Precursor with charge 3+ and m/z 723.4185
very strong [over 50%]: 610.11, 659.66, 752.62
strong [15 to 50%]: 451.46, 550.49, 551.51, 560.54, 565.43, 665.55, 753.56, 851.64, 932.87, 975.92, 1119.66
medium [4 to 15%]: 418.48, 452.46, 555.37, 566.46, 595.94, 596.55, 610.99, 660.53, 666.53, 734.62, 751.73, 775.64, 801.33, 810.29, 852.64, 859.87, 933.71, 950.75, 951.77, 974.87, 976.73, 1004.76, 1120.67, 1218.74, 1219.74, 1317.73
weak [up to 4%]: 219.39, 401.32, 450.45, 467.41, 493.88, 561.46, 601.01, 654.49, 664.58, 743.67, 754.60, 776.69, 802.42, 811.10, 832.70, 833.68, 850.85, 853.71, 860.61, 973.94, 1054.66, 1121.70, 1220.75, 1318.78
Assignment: [iTRAQ8plex]-LM[Oxidation]PLGTADVVVSDVK[iTRAQ8plex]
Probability correct: 0.99
Theoretical neutral mass: 2167.2384 Da | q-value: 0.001 | From protein: Multivesicular body subunit 12A (Mvb12a, Q6P777) | Position in protein: 107-121 | Measured neutral mass: 2167.234 Da
Fragment annotation: {"451.46": "y1", "550.49": "y2", "665.55": "y3", "851.64": "y5", "950.75": "y6", "418.48": "b1", "565.43": "b2", "775.64": "b4", "832.70": "b5", "1004.76": "b7", "1119.66": "b8", "560.54": "b8 2+", "1218.74": "b9", "610.11": "b9 2+", "1317.73": "b10", "659.66": "b10 2+", "810.29": "b13 2+", "859.87": "b14 2+", "734.62": "y4-H2O", "833.68": "y5-H2O", "493.88": "b7-H2O 2+", "601.01": "b9-H2O 2+", "743.67": "b12-H2O 2+", "752.62": "y4 or b12 2+", "452.46": "y1 isotope", "551.51": "y2 isotope", "566.46": "b2 isotope", "666.53": "y3 isotope", "776.69": "b4 isotope", "852.64": "y5 isotope", "951.77": "y6 isotope", "1120.67": "b8 isotope", "1219.74": "b9 isotope", "1318.78": "b10 isotope"}

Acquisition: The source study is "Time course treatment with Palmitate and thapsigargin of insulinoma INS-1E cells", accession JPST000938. Species: Rattus rattus. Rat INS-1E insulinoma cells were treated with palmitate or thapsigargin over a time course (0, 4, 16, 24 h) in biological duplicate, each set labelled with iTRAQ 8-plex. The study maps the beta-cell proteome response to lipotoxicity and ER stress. Recorded for this sample: material: INS-1E insulinoma cells; strain: INS-1E. Digestion protease: trypsin. How were the spectra acquired? On LTQ Orbitrap Velos, using CID. Low-resolution MS/MS; allow 0.5 m/z on fragment masses.